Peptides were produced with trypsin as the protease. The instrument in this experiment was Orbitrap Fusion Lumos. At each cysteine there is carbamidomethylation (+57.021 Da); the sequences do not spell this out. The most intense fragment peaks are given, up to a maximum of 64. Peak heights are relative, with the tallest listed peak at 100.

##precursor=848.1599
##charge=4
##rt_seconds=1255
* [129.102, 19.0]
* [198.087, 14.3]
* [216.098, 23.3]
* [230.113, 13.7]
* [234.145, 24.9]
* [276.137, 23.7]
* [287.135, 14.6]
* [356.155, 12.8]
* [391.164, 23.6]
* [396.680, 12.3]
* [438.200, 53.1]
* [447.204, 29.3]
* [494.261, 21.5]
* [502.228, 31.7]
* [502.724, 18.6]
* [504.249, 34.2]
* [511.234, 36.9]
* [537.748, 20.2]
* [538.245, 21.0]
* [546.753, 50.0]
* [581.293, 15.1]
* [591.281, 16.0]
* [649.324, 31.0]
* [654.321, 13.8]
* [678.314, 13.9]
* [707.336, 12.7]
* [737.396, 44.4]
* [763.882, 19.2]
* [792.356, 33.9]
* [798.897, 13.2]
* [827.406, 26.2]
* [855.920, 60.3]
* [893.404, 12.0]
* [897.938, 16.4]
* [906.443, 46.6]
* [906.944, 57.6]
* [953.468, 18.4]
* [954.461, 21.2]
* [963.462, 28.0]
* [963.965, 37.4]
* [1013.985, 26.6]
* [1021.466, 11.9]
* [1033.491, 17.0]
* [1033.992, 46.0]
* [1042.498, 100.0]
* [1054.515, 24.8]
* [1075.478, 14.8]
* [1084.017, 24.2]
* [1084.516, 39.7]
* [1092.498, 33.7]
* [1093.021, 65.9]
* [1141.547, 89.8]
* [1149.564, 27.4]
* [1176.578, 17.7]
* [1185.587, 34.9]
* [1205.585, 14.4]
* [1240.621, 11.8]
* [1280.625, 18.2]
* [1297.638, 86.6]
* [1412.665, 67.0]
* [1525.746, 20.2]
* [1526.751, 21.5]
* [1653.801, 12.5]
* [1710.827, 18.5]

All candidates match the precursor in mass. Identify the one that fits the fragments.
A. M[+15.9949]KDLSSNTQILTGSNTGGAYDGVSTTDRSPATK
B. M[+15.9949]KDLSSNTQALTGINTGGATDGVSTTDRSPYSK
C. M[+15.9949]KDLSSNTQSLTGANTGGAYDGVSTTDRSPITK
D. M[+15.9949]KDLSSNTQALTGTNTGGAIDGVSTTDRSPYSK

It is D, M[+15.9949]KDLSSNTQALTGTNTGGAIDGVSTTDRSPYSK. Number of matched b and y ions: 11 for A, 29 for B, 12 for C and 37 for D.

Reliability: 99%
What each peak is: y21^2 (1042.50), y10 (1141.55), y12 (1297.64), y13 (1412.67), y22^2 (1093.02), y17^2 (855.92), y18^2 isotope (906.94), b8-H2O^2 (438.20), b10^2 (546.75), y18^2 (906.44), y21-NH3^2 (1033.99), y6 (737.40), y22-NH3^2 (1084.52), y19^2 isotope (963.97), b9^2 (511.23), b4 (504.25), b7 (792.36), b10 (1092.50), b9-H2O^2 (502.23), y12^2 (649.32), b8^2 (447.20), y19^2 (963.46), y23^2 (1149.56), y20^2 (1013.99), y16^2 (827.41), y2 (234.15), y9 (1054.52), y22-H2O^2 (1084.02), b2 (276.14), b3 (391.16), NT internal (216.10), y4 (494.26), y14 isotope (1526.75), y19-H2O^2 (954.46), b10-NH3^2 (538.25), b10-H2O^2 (537.75), y14 (1525.75), y1-H2O (129.10), b9-NH3^2 (502.72), y17 (1710.83), y8 (953.47), y24-NH3^2 (1176.58), y21-H2O^2 (1033.49), b5 (591.28), y5 (581.29), b10-NH3 (1075.48), TGGA internal (287.14), b11 (1205.59), NT-H2O internal (198.09), b6 (678.31), TQ internal (230.11), y15^2 (798.90), y16 (1653.80), b7^2 (396.68), b8 (893.40), b9 (1021.47), y11 (1240.62)